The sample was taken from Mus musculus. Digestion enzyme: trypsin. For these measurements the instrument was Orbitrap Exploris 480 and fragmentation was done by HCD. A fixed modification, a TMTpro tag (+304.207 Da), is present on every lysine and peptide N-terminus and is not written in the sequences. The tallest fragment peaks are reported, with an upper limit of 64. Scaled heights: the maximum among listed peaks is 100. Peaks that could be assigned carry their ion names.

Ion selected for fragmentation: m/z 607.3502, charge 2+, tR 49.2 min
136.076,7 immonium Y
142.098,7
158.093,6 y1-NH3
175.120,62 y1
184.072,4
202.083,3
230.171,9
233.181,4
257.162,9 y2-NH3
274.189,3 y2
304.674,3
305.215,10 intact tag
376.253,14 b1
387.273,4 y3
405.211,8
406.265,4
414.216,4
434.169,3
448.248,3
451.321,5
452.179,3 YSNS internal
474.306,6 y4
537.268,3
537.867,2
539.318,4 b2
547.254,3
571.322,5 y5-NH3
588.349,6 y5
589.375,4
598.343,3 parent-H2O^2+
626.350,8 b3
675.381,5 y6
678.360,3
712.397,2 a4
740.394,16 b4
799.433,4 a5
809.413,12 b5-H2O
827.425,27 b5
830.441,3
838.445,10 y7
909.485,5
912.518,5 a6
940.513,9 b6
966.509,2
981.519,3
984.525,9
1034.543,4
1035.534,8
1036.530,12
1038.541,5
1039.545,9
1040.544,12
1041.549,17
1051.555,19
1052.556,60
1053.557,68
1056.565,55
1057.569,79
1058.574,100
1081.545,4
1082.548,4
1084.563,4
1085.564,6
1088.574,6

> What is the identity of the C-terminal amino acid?
The residue is arginine (R).

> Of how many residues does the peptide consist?
Number of residues: 8.

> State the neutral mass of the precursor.
Taking the proton mass 1.00728 off the m/z and then multiplying by 2 gives 1212.686 Da.

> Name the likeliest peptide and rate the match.
AYSNSIVR
Match confidence: 0.99
Next best: none

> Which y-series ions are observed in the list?
y1, y2, y3, y4, y5, y6 and y7.

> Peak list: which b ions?
b1, b2, b3, b4, b5 and b6.

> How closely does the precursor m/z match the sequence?
Computed m/z 607.3466, giving +5.9 ppm error.